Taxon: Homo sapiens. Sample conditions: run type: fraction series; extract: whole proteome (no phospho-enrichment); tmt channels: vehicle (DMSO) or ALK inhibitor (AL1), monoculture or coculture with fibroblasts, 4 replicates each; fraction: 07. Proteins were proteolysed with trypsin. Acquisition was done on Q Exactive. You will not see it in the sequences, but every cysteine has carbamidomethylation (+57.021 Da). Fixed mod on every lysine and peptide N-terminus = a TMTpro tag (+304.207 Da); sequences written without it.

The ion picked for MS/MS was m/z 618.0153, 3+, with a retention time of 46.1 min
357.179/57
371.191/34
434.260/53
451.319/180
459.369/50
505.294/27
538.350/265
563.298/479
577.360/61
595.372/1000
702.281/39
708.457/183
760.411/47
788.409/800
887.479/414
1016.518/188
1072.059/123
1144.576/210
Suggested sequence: EEPQVEQLGSK (secure, 99%)
Calculated mass: 1851.0235 Da
Mass error: +0.3 ppm
Explained intensity: 94%
Bond coverage: 9 of 10
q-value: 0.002
Protein: Uncharacterized protein C6orf47 (C6orf47, O95873)
Protein's organism: Homo sapiens
Measured neutral mass: 1851.024 Da
Stretches of unproven order: P3-Q4
Ion assignments:
| m/z | ion |
|---|---|
| 357.179 | int(QVE) |
| 371.191 | int(EQL) |
| 434.260 | b1 |
| 451.319 | y1 |
| 538.350 | y2 |
| 563.298 | b2 |
| 577.360 | y3-H2O |
| 595.372 | y3 |
| 708.457 | y4 |
| 760.411 | a4 |
| 788.409 | b4 |
| 887.479 | b5 |
| 1016.518 | b6 |
| 1144.576 | b7 |